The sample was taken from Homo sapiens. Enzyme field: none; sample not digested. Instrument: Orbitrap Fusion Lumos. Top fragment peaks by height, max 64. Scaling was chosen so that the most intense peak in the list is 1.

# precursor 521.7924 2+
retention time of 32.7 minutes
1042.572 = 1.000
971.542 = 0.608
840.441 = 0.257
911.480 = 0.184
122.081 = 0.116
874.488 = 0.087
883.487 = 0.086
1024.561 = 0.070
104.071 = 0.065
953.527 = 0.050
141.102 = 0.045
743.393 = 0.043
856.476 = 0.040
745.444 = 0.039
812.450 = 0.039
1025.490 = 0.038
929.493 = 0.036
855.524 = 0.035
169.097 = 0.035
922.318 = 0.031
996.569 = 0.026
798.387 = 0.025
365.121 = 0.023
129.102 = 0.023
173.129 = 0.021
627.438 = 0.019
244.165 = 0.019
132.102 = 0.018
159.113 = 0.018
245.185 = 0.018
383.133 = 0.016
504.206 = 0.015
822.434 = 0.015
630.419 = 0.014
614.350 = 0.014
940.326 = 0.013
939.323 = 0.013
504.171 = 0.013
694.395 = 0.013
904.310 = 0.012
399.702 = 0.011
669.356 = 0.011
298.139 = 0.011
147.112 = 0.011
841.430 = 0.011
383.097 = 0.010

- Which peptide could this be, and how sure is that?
  1. APEDKKEIL, 99%

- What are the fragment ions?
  {"y1": 132.102, "a2": 141.102, "b2": 169.097, "y2": 245.185, "b3": 298.139, "b7(2+)": 399.702, "y5": 630.419, "b6": 669.356, "y6": 745.444, "y7-H2O": 856.476, "y7": 874.488, "a8": 883.487, "b8": 911.480, "y8-H2O": 953.527, "y8": 971.542, "prec": 1042.572}

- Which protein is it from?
  ATP-citrate synthase (ACLY, P53396), residues 173 to 181.